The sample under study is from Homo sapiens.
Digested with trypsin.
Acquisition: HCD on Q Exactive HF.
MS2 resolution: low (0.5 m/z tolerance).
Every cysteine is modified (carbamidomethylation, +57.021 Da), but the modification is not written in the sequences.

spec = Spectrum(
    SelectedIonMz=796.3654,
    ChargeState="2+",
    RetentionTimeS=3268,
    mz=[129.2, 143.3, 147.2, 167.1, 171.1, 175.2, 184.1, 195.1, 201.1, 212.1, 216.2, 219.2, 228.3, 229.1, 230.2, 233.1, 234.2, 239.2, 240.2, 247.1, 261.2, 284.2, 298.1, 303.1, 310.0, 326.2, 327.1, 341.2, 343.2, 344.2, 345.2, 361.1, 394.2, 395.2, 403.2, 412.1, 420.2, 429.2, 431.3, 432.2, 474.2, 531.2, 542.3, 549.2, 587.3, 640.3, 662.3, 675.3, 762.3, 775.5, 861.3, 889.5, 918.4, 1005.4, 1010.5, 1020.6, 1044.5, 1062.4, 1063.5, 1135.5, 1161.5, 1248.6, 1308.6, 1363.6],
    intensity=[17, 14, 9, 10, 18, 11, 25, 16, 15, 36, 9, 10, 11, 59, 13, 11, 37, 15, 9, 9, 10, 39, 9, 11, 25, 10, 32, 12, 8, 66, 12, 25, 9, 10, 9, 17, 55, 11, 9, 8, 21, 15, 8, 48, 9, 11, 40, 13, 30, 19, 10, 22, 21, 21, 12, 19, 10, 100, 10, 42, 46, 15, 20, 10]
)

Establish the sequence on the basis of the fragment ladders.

Precursor neutral mass is 1590.716 Da (m/z 796.3654, charge state 2+).

y series, reading in from the C-terminus, initial value water plus a proton (19.018):
y1 147.2: +128.2 = K/Q
y2 234.2: +87.0 = S
y? 420.2: +186.0 = a gap, perhaps W, or A + D, or E + G, or S + V
y? 549.2: +129.0 = E
y? 662.3: +113.1 = L/I
y? 775.5: +113.2 = L/I
y? 889.5: +114.0 = N
y? 1020.6: +131.1 = M
y? 1135.5: +114.9 = D
y? 1248.6: +113.1 = L/I
y? 1363.6: +115.0 = D
Interval from the last y ion to the full peptide (MH+): 228.1 = a gap, perhaps D + L/I, or E + V, or M + P, or N + N

From a start of one proton (1.007), the b ions read from the N-terminal end:
b2 229.1: +228.1 = a gap, perhaps D + L/I, or E + V, or M + P, or N + N
b3 344.2: +115.1 = D

Result: (228.1 Da)DLDMNLLE(186.0 Da)S(K/Q), incomplete where a mass is shown. I and L are not distinguished.

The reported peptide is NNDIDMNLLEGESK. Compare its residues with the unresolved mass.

228.1: NN, 228.086 by calculation
186.0: GE, 186.064 by calculation
Total: 1590.720 Da calculated, 1590.716 Da from the precursor.

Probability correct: 99%
Peak labels: 344.2 -> b3, 229.1 -> b2, 420.2 -> y4, 549.2 -> y5, 1135.5 -> y10, 662.3 -> y6, 234.2 -> y2, 212.1 -> b2-NH3, 327.1 -> b3-NH3, 889.5 -> y8, 1020.6 -> y9, 775.5 -> y7, 129.2 -> y1-H2O, 1248.6 -> y11, 201.1 -> a2, 531.2 -> y5-H2O, 675.3 -> a6, 429.2 -> a4, 1363.6 -> y12, 326.2 -> b3-H2O, 147.2 -> y1, 403.2 -> y4-NH3, 216.2 -> y2-H2O